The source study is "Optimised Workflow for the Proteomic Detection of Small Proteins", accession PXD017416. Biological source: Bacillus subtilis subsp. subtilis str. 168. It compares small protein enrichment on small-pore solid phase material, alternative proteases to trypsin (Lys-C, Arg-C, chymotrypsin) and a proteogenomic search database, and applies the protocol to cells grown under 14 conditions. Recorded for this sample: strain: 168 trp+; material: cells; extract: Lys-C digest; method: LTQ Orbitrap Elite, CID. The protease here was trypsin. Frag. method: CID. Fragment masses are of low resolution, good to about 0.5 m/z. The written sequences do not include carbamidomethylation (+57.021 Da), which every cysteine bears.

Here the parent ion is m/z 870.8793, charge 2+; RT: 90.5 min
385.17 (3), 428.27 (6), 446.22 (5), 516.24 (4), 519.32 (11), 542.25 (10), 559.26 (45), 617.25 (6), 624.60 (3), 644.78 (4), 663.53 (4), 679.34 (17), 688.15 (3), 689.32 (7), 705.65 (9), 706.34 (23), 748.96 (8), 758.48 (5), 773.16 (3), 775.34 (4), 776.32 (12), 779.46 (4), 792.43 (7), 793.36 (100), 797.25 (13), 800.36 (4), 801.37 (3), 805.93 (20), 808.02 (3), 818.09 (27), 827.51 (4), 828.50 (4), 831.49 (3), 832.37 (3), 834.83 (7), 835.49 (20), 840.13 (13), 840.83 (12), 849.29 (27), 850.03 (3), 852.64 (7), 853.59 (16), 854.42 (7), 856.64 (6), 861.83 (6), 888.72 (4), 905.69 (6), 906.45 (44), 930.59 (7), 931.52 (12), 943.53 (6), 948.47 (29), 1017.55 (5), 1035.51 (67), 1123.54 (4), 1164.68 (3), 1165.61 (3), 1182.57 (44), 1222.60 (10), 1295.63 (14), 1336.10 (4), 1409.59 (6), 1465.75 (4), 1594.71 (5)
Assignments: 519.32 = y4, 679.34 = y5, 793.36 = y6, 906.45 = y7, 1035.51 = y8, 1182.57 = y9, 1295.63 = y10, 1409.59 = y11, 705.65 = y11++, 748.96 = y12++, 805.93 = y13++, 446.22 = b4, 559.26 = b5, 706.34 = b6, 835.49 = b7, 948.47 = b8, 1222.60 = b10, 1465.75 = b12, 1594.71 = b13, 775.34 = y6-H2O, 776.32 = y6-NH3, 1017.55 = y8-H2O, 1164.68 = y9-H2O, 1165.61 = y9-NH3, 428.27 = b4-H2O, 542.25 = b5-NH3, 689.32 = b6-NH3, 930.59 = b8-H2O, 931.52 = b8-NH3
Candidate: (+43.01)-SNSNLFEINCNEEK
Estimated probability: 85%
Next best: another sequence or form [15%]
Calculated monoisotopic mass: 1739.7421 Da; Intensity explained: 70%; Bond coverage: 12 of 13; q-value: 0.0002; Protein match: Immunity protein WapI (wapI, Q07836); Location: 107-120; Neutral mass: 1739.744 Da; Order taken from the database: N11-E12